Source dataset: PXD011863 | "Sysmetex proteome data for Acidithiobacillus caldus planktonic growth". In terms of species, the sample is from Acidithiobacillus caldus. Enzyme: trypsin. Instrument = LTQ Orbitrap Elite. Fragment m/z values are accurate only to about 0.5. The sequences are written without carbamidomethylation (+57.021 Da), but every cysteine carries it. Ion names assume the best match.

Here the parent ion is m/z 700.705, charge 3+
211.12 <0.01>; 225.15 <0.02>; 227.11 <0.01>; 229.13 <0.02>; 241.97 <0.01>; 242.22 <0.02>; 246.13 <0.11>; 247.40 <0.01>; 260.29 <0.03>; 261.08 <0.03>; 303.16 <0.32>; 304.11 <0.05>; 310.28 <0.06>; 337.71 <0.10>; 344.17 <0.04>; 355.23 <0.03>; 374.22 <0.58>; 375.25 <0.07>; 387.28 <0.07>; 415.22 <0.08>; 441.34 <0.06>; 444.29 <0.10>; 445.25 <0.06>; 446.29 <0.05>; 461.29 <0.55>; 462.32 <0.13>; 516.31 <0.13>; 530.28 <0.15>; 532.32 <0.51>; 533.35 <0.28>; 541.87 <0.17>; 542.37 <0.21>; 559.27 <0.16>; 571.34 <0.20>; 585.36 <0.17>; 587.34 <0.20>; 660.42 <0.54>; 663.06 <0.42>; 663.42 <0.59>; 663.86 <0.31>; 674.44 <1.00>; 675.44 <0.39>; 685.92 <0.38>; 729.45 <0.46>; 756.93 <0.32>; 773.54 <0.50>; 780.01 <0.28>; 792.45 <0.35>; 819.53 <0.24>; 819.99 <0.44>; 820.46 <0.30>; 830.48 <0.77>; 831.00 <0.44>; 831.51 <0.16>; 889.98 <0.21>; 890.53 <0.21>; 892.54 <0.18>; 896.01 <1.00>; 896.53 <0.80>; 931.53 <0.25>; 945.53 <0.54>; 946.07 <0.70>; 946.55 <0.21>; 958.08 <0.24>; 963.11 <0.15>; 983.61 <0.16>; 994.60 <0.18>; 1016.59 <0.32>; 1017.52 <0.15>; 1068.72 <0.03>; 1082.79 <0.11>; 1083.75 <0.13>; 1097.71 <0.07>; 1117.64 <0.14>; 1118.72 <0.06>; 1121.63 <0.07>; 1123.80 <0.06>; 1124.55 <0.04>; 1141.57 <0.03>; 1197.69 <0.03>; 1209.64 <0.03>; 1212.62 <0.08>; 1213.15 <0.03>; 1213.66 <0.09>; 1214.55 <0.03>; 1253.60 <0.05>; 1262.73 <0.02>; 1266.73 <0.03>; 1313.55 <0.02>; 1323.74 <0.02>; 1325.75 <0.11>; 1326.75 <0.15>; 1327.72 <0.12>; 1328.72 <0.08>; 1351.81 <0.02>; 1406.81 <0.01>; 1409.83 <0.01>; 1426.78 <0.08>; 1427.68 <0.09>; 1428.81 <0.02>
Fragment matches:
y2 +IK 260.29
y6 674.44
y6++ 337.71
y7 +V 773.54
y7++ 387.28
y9 +SA 931.53
y10 +W 1117.64
y14++ 780.01
y15++ +T 830.48
y16++ +M 896.01
y17++ +V 945.53
y18+++ +P 663.42
b2 +LP 211.12
b3 +V 310.28
b4 +M 441.34
b5 +T 542.37
b9 983.61
b13 1426.78
y2-H2O 242.22
y10++ or y5-H2O 559.27
b10++ or a6 585.36
y6 isotope 675.44
y10 isotope 1118.72
Peptide matches: {"LPVMTADRVWSAVPGMEIK": 0.99}
Mods: none; Bonds covered: 10 of 18